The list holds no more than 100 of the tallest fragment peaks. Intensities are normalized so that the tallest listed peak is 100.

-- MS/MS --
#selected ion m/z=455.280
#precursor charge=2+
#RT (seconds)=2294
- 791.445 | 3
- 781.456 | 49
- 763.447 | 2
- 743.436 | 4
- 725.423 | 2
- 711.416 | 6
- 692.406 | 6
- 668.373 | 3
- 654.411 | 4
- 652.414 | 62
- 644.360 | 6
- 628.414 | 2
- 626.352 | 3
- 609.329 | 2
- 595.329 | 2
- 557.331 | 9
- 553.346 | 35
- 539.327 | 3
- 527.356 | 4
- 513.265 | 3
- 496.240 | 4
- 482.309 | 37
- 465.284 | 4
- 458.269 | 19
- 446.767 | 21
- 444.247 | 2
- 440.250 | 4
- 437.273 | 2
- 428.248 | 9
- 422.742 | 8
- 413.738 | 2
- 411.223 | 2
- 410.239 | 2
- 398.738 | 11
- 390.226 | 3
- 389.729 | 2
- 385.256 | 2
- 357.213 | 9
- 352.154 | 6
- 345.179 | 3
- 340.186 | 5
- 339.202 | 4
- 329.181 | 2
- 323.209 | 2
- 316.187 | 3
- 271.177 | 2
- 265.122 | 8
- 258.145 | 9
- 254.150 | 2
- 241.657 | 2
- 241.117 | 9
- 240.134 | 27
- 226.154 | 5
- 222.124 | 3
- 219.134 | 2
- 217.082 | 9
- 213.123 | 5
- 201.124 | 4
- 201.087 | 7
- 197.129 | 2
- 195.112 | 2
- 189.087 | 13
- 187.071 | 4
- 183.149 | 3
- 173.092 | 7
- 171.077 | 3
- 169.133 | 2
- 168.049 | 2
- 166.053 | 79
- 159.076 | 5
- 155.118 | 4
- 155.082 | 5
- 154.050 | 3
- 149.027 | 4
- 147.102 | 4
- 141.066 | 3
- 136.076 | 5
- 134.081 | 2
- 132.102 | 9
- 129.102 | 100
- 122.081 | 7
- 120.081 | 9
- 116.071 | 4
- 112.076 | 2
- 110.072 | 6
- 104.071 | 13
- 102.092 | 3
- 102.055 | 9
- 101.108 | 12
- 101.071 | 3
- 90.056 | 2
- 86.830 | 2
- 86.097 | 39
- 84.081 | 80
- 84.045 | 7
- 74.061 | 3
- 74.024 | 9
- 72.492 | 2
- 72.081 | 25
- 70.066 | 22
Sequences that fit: {"KEVAPPRL": "99%"}
Mods: none; Molecular formula: C41H72N12O11; Calculated mass: 908.5444 Da; Intensity explained: 50%; Bonds covered: 6 of 7; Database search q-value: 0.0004; Species: Homo sapiens
Peak assignments:
immonium P 70.066
immonium V 72.081
immonium E-H2O 84.045
immonium K-NH3 84.081
immonium L/I 86.097
a(1) 101.108
immonium E 102.055
y(1) 132.102
internal-PP 195.112
b(2)-H2O 240.134
b(2)-NH3 241.117
y(4)^2+ 241.657
b(5)-H2O^2+ 254.150
b(2) 258.145
y(2)-NH3 271.177
b(3)-H2O 339.202
b(3)-NH3 340.186
b(3) 357.213
y(3) 385.256
b(7)^2+ 389.729
b(4)-H2O 410.239
b(4)-NH3 411.223
b(4) 428.248
precursor-NH3^2+ 446.767
y(4)-NH3 465.284
y(4) 482.309
y(5) 553.346
y(6) 652.414
y(7)-H2O 763.447
y(7) 781.456
Likely also present: SEKLVSVM[Oxidation], 2+, precursor 454.74. Ions: y(1) 166.053, b(2) 217.082, y(2) 265.122, b(3) 345.179, y(3) 352.154, b(5) 557.331, b(6) 644.360

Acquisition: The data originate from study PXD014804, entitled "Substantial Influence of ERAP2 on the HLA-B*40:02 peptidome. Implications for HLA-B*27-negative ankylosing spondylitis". Species of origin: Homo sapiens. Protease treatment was omitted before the peptides were measured. Instrument: Q Exactive (fragmentation by HCD).